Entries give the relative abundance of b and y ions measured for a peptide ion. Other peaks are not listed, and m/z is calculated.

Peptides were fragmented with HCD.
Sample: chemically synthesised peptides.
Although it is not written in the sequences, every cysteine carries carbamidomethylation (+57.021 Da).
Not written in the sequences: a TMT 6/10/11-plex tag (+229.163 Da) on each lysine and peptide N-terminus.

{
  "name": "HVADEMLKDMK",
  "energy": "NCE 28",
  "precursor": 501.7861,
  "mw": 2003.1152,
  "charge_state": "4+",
  "msms": [[490.304, 100, "y4^2"], [546.846, 84, "y5^2"], [391.206, 72, "b5^2"], [326.684, 45, "b4^2"], [734.401, 44, "y8^2"], [367.229, 41, "b1"], [612.366, 40, "y6^2"], [376.276, 25, "y1"], [456.726, 25, "b6^2"], [622.343, 25, "y3"], [269.171, 23, "b3^2"], [781.404, 20, "b5"], [233.652, 19, "b2^2"], [466.298, 19, "b2"], [499.943, 19, "b9^3"], [676.888, 19, "y7^2"], [461.600, 18, "b8^3"], [507.316, 15, "y2"], [537.335, 10, "b3"], [769.920, 10, "y9^2"], [652.362, 9, "b4"], [912.445, 8, "b6"], [513.268, 5, "b7^2"], [408.580, 4, "y6^3"], [749.410, 3, "b9^2"], [184.118, 2, "b1^2"], [364.900, 2, "y5^3"], [691.897, 2, "b8^2"]]
}

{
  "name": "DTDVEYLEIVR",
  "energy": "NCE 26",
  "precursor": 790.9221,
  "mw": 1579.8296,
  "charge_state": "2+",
  "msms": [[561.272, 100, "b3"], [1020.572, 84, "y8"], [1194.573, 64, "b8"], [175.119, 52, "y1"], [789.383, 50, "b5"], [387.271, 41, "y3"], [792.461, 38, "y6"], [345.197, 36, "b1"], [952.446, 32, "b6"], [1236.647, 28, "y10"], [1406.725, 23, "b10"], [1065.530, 21, "b7"], [1307.657, 19, "b9"], [921.504, 16, "y7"], [660.340, 15, "b4"], [1135.599, 11, "y9"], [446.245, 9, "b2"], [274.187, 6, "y2"], [516.314, 6, "y4"], [629.398, 5, "y5"]]
}

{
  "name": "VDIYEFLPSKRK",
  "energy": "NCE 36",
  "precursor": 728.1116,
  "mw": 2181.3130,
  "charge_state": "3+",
  "msms": [[376.276, 100, "y1"], [444.266, 89, "b2"], [667.440, 49, "y7^2"], [870.035, 45, "y10^2"], [849.456, 37, "b5"], [537.363, 35, "y5^2"], [329.239, 29, "b1"], [927.548, 29, "y11^2"], [1073.719, 25, "y5"], [720.413, 20, "b4"], [813.493, 20, "y9^2"], [996.524, 19, "b6"], [731.961, 14, "y8^2"], [904.030, 10, "b11^2"], [1109.608, 10, "b7"], [593.905, 9, "y6^2"]]
}

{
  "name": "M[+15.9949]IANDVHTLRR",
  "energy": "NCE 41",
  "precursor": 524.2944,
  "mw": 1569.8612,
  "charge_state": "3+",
  "msms": [[175.119, 100, "y1"], [391.243, 85, "y6^2"], [341.709, 22, "y5^2"], [675.370, 19, "b4"], [545.352, 17, "y4"], [790.397, 12, "b5"], [490.290, 10, "b2"], [682.411, 9, "y5"], [377.206, 8, "b1"], [597.839, 8, "y10^2"], [541.297, 7, "y9^2"], [444.304, 6, "y3"], [331.220, 4, "y2"], [273.180, 3, "y4^2"], [448.757, 3, "y7^2"], [781.479, 3, "y6"], [889.465, 3, "b6"], [1194.670, 3, "y10"], [505.778, 2, "y8^2"], [561.327, 2, "b3"], [222.656, 1, "y3^2"]]
}

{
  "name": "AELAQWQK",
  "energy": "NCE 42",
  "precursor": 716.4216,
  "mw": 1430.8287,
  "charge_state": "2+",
  "msms": [[430.250, 100, "b2"], [376.276, 68, "y1"], [543.334, 57, "b3"], [614.371, 56, "b4"], [742.430, 48, "b5"], [301.207, 47, "b1"], [504.334, 32, "y2"], [690.414, 28, "y3"], [818.472, 10, "y4"], [889.509, 10, "y5"], [928.509, 7, "b6"], [1002.593, 5, "y6"], [1056.568, 4, "b7"], [1131.636, 3, "y7"]]
}

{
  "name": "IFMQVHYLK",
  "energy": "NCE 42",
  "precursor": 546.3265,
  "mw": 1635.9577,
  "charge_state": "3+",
  "msms": [[749.422, 100, "b4"], [489.360, 93, "y2"], [652.423, 82, "y3"], [376.276, 79, "y1"], [490.323, 77, "b2"], [621.363, 69, "b3"], [343.254, 41, "b1"], [848.490, 32, "b5"], [789.482, 19, "y4"], [395.245, 13, "y4^2"], [493.278, 10, "b6^2"], [888.550, 3, "y5"], [647.863, 1, "y8^2"], [985.549, 1, "b6"]]
}

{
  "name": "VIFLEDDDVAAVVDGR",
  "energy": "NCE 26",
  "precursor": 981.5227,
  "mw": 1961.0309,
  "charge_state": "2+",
  "msms": [[232.140, 100, "y2"], [329.239, 53, "b1"], [442.323, 48, "b2"], [786.447, 41, "y8"], [1176.599, 35, "b8"], [1520.723, 29, "y14"], [1730.905, 29, "b14"], [946.545, 28, "b6"], [1016.501, 28, "y10"], [589.391, 27, "b3"], [1633.807, 27, "y15"], [901.474, 25, "y9"], [1260.570, 24, "y12"], [702.475, 23, "b4"], [1061.572, 23, "b7"], [831.518, 20, "b5"], [1131.528, 19, "y11"], [1373.654, 16, "y13"], [446.236, 11, "y4"], [1275.667, 11, "b9"], [1516.810, 11, "b12"], [1346.704, 10, "b10"], [1417.741, 10, "b11"], [687.378, 9, "y7"], [347.167, 8, "y3"], [545.304, 7, "y5"], [616.341, 6, "y6"], [175.119, 4, "y1"], [1615.878, 4, "b13"]]
}

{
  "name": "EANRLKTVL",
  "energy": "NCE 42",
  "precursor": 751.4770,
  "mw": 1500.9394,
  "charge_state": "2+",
  "msms": [[359.213, 100, "b1"], [572.374, 79, "y8^2"], [636.395, 58, "b7^2"], [689.476, 54, "y4"], [430.250, 42, "b2"], [544.293, 35, "b3"], [813.478, 34, "b5"], [802.560, 33, "y5"], [585.872, 32, "b6^2"], [700.394, 31, "b4"], [685.930, 30, "b8^2"], [1143.741, 28, "y8"], [231.170, 26, "y2"], [350.701, 14, "b4^2"], [1072.704, 11, "y7"], [479.834, 10, "y6^2"], [332.218, 8, "y3"]]
}

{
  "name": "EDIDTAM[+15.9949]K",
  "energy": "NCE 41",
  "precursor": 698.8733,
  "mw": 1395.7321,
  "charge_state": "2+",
  "msms": [[474.240, 100, "b2"], [702.351, 78, "b4"], [376.276, 31, "y1"], [359.213, 26, "b1"], [874.436, 26, "b6"], [803.398, 23, "b5"], [587.324, 17, "b3"], [695.396, 4, "y4"], [523.311, 2, "y2"], [594.348, 2, "y3"], [1021.471, 2, "b7"]]
}

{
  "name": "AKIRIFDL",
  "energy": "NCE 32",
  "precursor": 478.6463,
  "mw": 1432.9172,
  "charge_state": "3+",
  "msms": [[247.129, 100, "y2"], [132.102, 83, "y1"], [329.736, 67, "b2^2"], [386.278, 67, "b3^2"], [464.329, 33, "b4^2"], [567.366, 33, "y7^2"], [651.919, 33, "b7^2"]]
}

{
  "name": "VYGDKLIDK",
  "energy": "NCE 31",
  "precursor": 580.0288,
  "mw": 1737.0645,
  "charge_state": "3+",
  "msms": [[537.868, 100, "y5^2"], [376.276, 60, "y1"], [681.905, 60, "b8^2"], [664.350, 40, "b4"], [705.424, 40, "y8^2"], [329.239, 20, "b1"]]
}

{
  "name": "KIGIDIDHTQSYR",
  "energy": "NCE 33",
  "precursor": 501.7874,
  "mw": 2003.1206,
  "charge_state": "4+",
  "msms": [[607.381, 100, "b7^2"], [493.326, 72, "b5^2"], [654.321, 34, "y5"], [553.273, 26, "y4"], [450.943, 16, "b8^3"], [425.214, 13, "y3"], [396.193, 12, "y6^2"], [175.119, 10, "y1"], [484.626, 9, "b9^3"], [549.868, 9, "b6^2"], [379.270, 5, "b3^2"], [435.812, 5, "b4^2"], [510.249, 5, "y8^2"], [294.218, 4, "b1^2"], [675.911, 4, "b8^2"], [791.379, 4, "y6"], [338.182, 3, "y2"], [453.707, 3, "y7^2"], [556.322, 3, "b11^3"], [327.664, 2, "y5^2"], [350.760, 2, "b2^2"], [527.312, 2, "b10^3"], [906.406, 2, "y7"]]
}

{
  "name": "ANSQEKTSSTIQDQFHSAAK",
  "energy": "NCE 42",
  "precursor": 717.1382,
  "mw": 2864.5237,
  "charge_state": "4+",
  "msms": [[605.382, 100, "y4"], [518.350, 54, "y3"], [376.276, 53, "y1"], [924.989, 49, "b13^2"], [746.904, 47, "b10^2"], [447.313, 36, "y2"], [301.207, 32, "b1"], [742.441, 25, "y5"], [737.896, 22, "y11^2"], [371.724, 19, "y5^2"], [558.824, 16, "b6^2"], [803.446, 16, "b11^2"], [652.864, 14, "b8^2"], [989.018, 14, "b14^2"], [867.475, 11, "b12^2"], [415.250, 10, "b2"], [609.348, 10, "b7^2"], [630.341, 10, "b4"], [687.372, 10, "y10^2"], [759.383, 9, "b5"], [889.509, 8, "y6"], [502.282, 7, "b3"], [492.267, 5, "y11^3"], [1062.552, 4, "b15^2"]]
}